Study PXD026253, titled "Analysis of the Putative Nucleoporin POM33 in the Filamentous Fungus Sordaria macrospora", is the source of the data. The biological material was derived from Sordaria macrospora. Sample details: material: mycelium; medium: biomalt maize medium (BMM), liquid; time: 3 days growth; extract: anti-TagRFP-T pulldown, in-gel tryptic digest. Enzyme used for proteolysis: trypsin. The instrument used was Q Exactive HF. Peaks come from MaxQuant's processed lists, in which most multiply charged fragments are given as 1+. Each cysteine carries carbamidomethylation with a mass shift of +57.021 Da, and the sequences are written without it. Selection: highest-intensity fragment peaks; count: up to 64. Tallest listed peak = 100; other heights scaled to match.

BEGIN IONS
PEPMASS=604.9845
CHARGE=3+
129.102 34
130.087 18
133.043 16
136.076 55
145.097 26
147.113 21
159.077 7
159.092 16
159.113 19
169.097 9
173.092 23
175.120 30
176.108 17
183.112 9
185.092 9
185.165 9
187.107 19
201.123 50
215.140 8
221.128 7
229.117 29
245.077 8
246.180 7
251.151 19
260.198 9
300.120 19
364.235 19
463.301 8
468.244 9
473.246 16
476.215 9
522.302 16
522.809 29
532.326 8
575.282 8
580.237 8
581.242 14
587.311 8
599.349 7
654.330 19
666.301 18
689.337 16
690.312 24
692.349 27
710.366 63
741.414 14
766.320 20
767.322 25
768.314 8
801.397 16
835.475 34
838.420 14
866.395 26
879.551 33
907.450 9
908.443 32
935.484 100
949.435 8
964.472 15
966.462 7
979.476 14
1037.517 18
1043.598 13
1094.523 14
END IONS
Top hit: LHLVSCPAPSYQVDVK
Probability: 99%
Precursor error: +4.2 ppm; Matched intensity: 36%; Species: Sordaria macrospora; Precursor neutral mass: 1811.932 Da; Order not shown by the fragments: L1-H2, S5-C6, P7-A8, P9-D14
Peak assignments: 147.113 (y1); 246.180 (y2); 935.484 (y8); 468.244 (y8^2); 251.151 (b2); 364.235 (b3); 463.301 (b4); 710.366 (b6); 129.102 (y1-H2O); 130.087 (y1-NH3); 532.326 (b5-H2O); 692.349 (b6-H2O); 476.215 (int(PSYQ)); 575.282 (int(PSYQV)); 690.312 (int(PSYQVD)); 133.043 (immonium C(cam)); 136.076 (immonium Y)